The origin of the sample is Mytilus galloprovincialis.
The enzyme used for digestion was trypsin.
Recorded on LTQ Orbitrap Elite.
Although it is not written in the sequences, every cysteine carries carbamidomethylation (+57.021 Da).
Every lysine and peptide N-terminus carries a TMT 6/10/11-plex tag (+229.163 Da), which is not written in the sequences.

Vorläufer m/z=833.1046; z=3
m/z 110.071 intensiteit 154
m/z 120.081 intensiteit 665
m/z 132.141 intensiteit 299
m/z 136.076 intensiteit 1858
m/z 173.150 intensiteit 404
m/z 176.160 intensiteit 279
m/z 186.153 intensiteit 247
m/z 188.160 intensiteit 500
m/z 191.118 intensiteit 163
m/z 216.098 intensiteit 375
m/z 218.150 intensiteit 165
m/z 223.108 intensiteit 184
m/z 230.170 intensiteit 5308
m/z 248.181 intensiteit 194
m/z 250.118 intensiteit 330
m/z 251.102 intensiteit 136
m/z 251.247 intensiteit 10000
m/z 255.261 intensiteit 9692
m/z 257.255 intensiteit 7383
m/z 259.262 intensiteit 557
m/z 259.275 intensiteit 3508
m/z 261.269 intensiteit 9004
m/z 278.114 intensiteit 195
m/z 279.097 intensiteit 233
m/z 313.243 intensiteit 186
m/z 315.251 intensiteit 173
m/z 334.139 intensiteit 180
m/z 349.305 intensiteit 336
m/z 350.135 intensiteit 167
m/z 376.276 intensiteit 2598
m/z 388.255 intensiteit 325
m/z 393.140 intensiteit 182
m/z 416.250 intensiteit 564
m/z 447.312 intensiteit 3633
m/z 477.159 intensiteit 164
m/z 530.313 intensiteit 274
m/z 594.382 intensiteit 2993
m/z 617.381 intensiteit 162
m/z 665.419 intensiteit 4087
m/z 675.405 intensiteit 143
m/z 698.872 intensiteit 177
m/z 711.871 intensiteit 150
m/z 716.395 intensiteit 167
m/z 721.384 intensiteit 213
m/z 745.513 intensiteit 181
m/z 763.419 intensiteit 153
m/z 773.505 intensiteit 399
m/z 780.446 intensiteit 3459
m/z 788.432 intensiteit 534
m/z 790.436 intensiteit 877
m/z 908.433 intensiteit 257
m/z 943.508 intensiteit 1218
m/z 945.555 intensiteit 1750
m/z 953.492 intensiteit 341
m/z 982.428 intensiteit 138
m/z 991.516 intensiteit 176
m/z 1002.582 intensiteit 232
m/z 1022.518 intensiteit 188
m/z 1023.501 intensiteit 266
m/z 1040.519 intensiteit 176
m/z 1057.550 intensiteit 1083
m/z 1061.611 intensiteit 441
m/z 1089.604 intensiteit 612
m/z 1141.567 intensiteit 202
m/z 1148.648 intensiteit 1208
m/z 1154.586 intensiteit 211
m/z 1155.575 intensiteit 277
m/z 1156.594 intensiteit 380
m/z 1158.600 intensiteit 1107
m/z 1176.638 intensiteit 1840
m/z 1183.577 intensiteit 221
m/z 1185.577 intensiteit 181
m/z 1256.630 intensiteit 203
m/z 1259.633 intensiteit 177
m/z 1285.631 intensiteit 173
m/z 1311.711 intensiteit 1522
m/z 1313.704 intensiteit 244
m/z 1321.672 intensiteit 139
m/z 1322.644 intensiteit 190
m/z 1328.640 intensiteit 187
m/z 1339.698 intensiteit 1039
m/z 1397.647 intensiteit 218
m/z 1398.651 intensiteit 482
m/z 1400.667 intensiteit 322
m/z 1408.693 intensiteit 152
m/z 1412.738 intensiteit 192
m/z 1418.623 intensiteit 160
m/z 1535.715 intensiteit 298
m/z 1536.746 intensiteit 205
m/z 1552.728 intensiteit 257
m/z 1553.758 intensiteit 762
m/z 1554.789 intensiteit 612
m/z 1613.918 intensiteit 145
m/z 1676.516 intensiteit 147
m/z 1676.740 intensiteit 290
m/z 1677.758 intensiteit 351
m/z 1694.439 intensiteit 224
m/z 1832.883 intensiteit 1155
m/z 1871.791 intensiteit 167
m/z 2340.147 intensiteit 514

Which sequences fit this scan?
WKGDGSSYTNYDAFAK
Assignment confidence: confident, 99%
Other possibilities: none in contention

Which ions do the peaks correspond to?
ion	m/z
imm. F	120.081
imm. Y	136.076
cleaved tag	230.170
int. DAF	334.139
int. YDA	350.135
y1	376.276
a1	388.255
int. NYD	393.140
b1	416.250
y2	447.312
int. KGD	530.313
y3	594.382
y4	665.419
b9-H2O^2	711.871
a2	745.513
y5-NH3	763.419
b2	773.505
y5	780.446
b12-NH3^2	908.433
y6	943.508
b4	945.555
b5	1002.582
y7-NH3	1040.519
y7	1057.550
a6	1061.611
b6	1089.604
y8-NH3	1141.567
a7	1148.648
y8	1158.600
b7	1176.638
a8	1311.711
y9	1321.672
b8	1339.698
y10	1408.693
y12-NH3	1535.715
b10	1554.789
b12	1832.883

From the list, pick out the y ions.
y1, y2, y3, y4, y5, y6, y7, y8, y9 and y10.

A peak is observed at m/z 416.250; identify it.
Ion b1 is the peak at m/z 416.250: the first residue (W), charge 1+.

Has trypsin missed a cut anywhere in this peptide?
The missed-cleavage count is 1, with no cut after K2.